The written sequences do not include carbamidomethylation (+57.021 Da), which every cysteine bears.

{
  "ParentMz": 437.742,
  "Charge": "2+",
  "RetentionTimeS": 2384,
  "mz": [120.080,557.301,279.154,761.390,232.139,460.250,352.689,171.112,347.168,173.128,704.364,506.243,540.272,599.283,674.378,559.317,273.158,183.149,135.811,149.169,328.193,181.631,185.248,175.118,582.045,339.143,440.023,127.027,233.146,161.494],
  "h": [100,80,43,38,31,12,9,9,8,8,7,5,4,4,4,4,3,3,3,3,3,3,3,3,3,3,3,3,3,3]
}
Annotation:
y_1 175.118
y_2 232.139
y_3 347.168
y_4 460.250
y_5 557.301
y_5^2 279.154
y_6 704.364
y_6^2 352.689
y_7 761.390
b_2 171.112
y_5-NH3 540.272
imm(F) 120.080
Candidates, best first: {"IGFPLDGR": "almost certain, 99%"}
Mods: none; Molecular formula: C40H63N11O11; Backbone bonds with an ion: 7 of 7; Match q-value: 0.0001; Protein's organism: Caenorhabditis elegans; Order taken from the database: none

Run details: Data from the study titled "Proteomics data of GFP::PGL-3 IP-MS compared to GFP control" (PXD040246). The specimen is from Caenorhabditis elegans. Sample details: material: embryos; treatment: heat stress (26 °C); extract: GFP-Trap immunoprecipitation. Proteins were subjected to digestion with trypsin. For these measurements the instrument was Orbitrap Exploris 480 and fragmentation was done by HCD.